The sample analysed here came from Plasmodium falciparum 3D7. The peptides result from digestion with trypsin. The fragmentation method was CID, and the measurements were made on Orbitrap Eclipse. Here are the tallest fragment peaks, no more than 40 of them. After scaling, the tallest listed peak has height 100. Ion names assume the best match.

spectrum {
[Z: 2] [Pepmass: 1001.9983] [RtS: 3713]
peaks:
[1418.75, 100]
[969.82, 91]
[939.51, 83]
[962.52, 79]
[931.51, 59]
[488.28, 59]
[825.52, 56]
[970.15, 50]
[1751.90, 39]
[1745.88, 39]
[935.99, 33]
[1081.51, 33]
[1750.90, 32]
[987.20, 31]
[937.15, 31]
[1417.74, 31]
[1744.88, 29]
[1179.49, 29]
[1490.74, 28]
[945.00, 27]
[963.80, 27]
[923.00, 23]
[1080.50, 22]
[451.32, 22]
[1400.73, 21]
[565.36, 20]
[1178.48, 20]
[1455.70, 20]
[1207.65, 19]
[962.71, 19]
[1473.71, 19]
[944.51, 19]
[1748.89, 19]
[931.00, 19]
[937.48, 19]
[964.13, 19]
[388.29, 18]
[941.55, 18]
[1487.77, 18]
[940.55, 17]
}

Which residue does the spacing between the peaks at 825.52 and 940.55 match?
The match is aspartate (D): gap 115.03, residue mass 115.03.

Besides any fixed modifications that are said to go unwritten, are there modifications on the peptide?
Yes, the peptide has a TMTpro tag on the N-terminus, phosphorylation on S2 and a TMTpro tag on K11.

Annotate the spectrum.
y1 = 451.32 | b2-H3PO4 = 488.28 | y2 = 565.36 | y4 = 825.52 | y5 = 940.55 | y5 M+1 = 941.55 | b7-H3PO4 = 1080.50 | b7 = 1178.48 | y9 = 1417.74

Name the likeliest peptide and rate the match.
[TMTpro]-NS[Phospho]PNHEDFLNK[TMTpro]
How sure: very strong, 99%
Runners-up: nothing close

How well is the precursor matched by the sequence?
+0.7 ppm, based on a calculated m/z of 1001.9976.